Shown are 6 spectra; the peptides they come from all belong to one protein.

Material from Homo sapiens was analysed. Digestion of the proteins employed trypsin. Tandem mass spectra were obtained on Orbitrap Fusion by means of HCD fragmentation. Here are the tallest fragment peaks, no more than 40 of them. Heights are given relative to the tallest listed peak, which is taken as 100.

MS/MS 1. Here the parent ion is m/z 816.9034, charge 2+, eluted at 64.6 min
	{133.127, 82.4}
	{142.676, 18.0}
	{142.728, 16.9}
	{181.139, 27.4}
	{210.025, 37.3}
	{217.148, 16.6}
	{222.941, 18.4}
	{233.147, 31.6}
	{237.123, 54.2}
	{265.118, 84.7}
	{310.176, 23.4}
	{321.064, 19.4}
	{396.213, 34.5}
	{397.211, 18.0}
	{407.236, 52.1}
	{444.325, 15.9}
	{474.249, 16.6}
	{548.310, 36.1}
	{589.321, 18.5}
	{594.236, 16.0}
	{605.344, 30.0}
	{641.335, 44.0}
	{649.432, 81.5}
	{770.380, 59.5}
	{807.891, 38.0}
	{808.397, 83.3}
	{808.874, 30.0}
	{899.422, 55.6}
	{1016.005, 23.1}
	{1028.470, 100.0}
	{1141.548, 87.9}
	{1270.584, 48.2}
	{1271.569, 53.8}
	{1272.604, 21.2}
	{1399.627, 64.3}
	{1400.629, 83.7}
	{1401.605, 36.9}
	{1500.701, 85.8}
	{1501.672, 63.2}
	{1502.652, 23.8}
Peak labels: 181.139 -> y1 +R[Label:13C(6)], 310.176 -> y2 +E, 407.236 -> y3 +P, 641.335 -> y5 +SF, 770.380 -> y6 +E, 899.422 -> y7 +E, 1028.470 -> y8 +E, 1141.548 -> y9 +L, 1270.584 -> y10 +E, 1399.627 -> y11 +E, 1500.701 -> y12 +T, 605.344 -> b5, 217.148 -> b2-NH3, 474.249 -> b4-H2O, 807.891 -> parent-H2O²⁺, 808.397 -> parent-NH3²⁺, 1400.629 -> y11 iso1
Potential peptides: {"K[Label:2H(4)]TEELEEESFPER[Label:13C(6)]": 0.99}

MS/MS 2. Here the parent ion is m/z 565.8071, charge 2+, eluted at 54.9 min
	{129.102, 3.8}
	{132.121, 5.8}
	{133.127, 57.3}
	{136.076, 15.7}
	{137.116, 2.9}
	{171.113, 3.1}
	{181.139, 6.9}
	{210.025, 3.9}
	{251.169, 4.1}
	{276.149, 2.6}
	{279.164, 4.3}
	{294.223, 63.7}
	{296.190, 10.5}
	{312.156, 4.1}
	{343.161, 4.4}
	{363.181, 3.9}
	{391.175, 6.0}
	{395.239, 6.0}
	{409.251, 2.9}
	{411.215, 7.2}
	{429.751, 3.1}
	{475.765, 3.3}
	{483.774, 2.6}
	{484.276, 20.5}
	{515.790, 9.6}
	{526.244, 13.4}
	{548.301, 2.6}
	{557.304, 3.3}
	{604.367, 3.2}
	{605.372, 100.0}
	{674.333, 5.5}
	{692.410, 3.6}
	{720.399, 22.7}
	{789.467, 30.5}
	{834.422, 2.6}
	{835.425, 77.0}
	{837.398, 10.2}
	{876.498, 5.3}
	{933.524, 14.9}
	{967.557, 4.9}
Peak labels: 181.139 -> y1 +R[Label:13C(6)], 294.223 -> y2 +L, 409.251 -> y3 +D, 605.372 -> y5 +PV, 720.399 -> y6 +D, 835.425 -> y7 +D, 484.276 -> y8²⁺ +K[Label:2H(4)], 296.190 -> b2 +YK[Label:2H(4)], 411.215 -> b3 +D, 526.244 -> b4 +D, 312.156 -> b5²⁺ +P, 837.398 -> b7 +VD, 475.765 -> y8-NH3²⁺, 279.164 -> b2-NH3, 363.181 -> int K[Label:2H(4)]DD, 136.076 -> Imm-Y
Potential peptides: {"YK[Label:2H(4)]DDPVDLR[Label:13C(6)]": 0.99}

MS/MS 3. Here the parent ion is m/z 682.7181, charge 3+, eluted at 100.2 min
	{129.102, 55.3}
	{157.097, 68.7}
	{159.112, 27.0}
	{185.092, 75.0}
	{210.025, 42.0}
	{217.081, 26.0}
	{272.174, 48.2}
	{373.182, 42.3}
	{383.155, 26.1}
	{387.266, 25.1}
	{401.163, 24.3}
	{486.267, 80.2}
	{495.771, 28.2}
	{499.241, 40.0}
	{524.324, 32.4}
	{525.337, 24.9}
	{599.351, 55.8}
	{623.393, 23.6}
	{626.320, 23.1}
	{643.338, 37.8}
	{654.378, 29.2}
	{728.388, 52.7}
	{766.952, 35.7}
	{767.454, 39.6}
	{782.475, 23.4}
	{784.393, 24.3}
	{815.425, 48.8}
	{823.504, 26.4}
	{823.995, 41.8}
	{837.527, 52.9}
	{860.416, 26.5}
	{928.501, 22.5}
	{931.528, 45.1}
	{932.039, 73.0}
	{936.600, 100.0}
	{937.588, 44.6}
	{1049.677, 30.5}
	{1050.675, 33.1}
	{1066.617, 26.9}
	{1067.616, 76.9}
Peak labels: 387.266 -> y3 +HVK[Label:2H(4)], 524.324 -> y4 +H, 623.393 -> y5 +V, 837.527 -> y7 +TI, 936.600 -> y8 +V, 1049.677 -> y9 +I, 525.337 -> y9²⁺, 766.952 -> y13²⁺, 823.504 -> y14²⁺ +L, 931.528 -> y16²⁺ +SE, 185.092 -> b2 +SP, 401.163 -> b4 +SE, 860.416 -> b8, 499.241 -> b9²⁺ +H, 383.155 -> b4-H2O, 157.097 -> a2, 767.454 -> y13²⁺ iso1, 1050.675 -> y9 iso1
Potential peptides: {"SPSELFAQHIVTIVHHVK[Label:2H(4)]": 0.99}

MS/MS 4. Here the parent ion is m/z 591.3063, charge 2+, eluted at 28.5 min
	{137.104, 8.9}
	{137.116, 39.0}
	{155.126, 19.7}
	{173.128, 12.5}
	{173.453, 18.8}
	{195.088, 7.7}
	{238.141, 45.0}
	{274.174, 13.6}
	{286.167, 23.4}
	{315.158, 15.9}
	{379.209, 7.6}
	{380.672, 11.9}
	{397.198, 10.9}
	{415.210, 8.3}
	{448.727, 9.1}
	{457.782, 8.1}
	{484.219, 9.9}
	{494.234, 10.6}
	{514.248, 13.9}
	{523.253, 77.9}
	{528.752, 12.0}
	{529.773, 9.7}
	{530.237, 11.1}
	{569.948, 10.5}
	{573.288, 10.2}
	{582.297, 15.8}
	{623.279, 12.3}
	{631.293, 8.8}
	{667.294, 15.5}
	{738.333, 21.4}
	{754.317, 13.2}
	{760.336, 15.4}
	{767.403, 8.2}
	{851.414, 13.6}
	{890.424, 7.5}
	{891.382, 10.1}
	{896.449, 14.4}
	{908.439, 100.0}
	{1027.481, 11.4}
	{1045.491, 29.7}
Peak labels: 155.126 -> y1 +K[Label:13C(6)15N(2)], 286.167 -> y2 +M, 415.210 -> y3 +E, 530.237 -> y4 +D, 667.294 -> y5 +H, 738.333 -> y6 +A, 851.414 -> y7 +L, 908.439 -> y8 +G, 1045.491 -> y9 +H, 523.253 -> y9²⁺, 274.174 -> b2 +K[Label:13C(6)15N(2)]H, 767.403 -> b7, 896.449 -> b8 +E, 448.727 -> b8²⁺, 1027.481 -> b9 +M, 514.248 -> b9²⁺, 137.116 -> y1-H2O, 397.198 -> y3-H2O, 890.424 -> y8-H2O, 582.297 -> parent-H2O²⁺, 195.088 -> int HG, 379.209 -> int HGLA
Potential peptides: {"K[Label:13C(6)15N(2)]HGLAHDEMK[Label:13C(6)15N(2)]": 0.99}

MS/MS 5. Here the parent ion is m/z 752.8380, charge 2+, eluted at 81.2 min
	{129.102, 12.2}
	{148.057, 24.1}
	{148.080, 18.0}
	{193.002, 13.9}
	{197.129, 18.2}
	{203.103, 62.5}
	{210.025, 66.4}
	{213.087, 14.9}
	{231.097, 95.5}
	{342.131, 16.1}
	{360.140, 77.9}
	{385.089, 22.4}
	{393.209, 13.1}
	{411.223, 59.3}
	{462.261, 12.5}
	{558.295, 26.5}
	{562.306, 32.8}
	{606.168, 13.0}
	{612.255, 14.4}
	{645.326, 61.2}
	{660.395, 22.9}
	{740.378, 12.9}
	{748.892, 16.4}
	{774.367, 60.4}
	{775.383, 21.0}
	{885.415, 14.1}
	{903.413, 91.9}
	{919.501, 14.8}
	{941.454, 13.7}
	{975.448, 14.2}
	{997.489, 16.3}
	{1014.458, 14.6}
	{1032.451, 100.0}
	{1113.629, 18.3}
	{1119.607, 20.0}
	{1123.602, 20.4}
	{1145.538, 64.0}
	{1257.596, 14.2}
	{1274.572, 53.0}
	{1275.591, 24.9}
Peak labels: 411.223 -> y3 +PER[Label:13C(6)15N(4)], 558.295 -> y4 +F, 645.326 -> y5 +S, 774.367 -> y6 +E, 903.413 -> y7 +E, 1032.451 -> y8 +E, 1145.538 -> y9 +L, 1274.572 -> y10 +E, 231.097 -> b2 +TE, 360.140 -> b3 +E, 393.209 -> y3-H2O, 213.087 -> b2-H2O, 342.131 -> b3-H2O, 203.103 -> a2
Potential peptides: {"TEELEEESFPER[Label:13C(6)15N(4)]": 0.99}

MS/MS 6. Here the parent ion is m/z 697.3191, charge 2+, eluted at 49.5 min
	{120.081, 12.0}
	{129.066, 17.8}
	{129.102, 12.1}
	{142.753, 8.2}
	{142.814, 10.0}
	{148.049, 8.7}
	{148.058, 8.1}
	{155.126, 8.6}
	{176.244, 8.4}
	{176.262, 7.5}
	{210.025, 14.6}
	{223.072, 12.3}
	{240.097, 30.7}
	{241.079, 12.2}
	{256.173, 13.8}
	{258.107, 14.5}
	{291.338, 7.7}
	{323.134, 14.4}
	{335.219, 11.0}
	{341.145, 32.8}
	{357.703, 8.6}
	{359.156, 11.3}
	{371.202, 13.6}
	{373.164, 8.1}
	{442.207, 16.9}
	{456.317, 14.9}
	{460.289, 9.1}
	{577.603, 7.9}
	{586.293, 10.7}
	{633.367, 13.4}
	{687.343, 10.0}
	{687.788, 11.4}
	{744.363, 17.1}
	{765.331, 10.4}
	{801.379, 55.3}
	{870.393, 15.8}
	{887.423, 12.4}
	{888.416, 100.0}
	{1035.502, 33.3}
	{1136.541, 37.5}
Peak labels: 155.126 -> y1 +K[Label:13C(6)15N(2)], 256.173 -> y2 +T, 371.202 -> y3 +D, 586.293 -> y5 +SQ, 687.343 -> y6 +T, 744.363 -> y7 +G, 801.379 -> y8 +G, 888.416 -> y9 +S, 1035.502 -> y10 +F, 1136.541 -> y11 +T, 258.107 -> b2 +EQ, 359.156 -> b3 +T, 870.393 -> y9-H2O, 240.097 -> b2-H2O, 241.079 -> b2-NH3, 341.145 -> b3-H2O, 120.081 -> Imm-F
Potential peptides: {"EQTFSGGTSQDTK[Label:13C(6)15N(2)]": 0.99}

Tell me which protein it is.
Thyroid hormone receptor-associated protein 3 (THRAP3, Q9Y2W1).

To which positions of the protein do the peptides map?
EQTFSGGTSQDTK (203-215), KTEELEEESFPER (486-498), TEELEEESFPER (487-498), SPSELFAQHIVTIVHHVK (622-639), KHGLAHDEMK (688-697), YKDDPVDLR (710-718).

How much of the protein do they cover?
63 of 955 residues, which is 7%.